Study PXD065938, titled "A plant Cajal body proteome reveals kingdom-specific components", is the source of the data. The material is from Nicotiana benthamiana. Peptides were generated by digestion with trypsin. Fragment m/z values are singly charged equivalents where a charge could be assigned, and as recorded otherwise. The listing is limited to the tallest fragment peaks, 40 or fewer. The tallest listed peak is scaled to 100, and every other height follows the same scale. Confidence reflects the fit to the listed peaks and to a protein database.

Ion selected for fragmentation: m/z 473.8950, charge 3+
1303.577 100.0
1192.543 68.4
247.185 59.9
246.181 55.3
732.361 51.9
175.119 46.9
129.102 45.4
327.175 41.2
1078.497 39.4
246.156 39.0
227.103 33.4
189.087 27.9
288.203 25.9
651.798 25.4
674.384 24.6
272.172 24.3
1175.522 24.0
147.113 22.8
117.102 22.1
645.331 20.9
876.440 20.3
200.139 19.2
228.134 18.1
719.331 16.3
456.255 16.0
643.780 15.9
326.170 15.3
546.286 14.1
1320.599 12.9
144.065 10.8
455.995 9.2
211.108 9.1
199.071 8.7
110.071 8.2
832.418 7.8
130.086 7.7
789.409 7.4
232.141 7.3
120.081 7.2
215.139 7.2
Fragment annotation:
  175.12 y1 +R
  288.20 y2 +L
  546.29 y4 +EE
  674.38 y5 +K
  789.41 y6 +D
  876.44 y7 +S
  1078.50 y9 +SD
  1192.54 y10 +N
  1320.60 y11 +Q
  228.13 b2 +VQ
  1175.52 y10-NH3
  1303.58 y11-NH3
  651.80 y11-H2O++
  211.11 b2-NH3
  200.14 a2
Ranked matches:
#1 VQNSDSDKEELR: 99%
Monoisotopic mass: 1418.6638 Da | Precursor mass error: -0.4 ppm | Bonds covered: 9 of 11 | Measured neutral mass: 1418.663 Da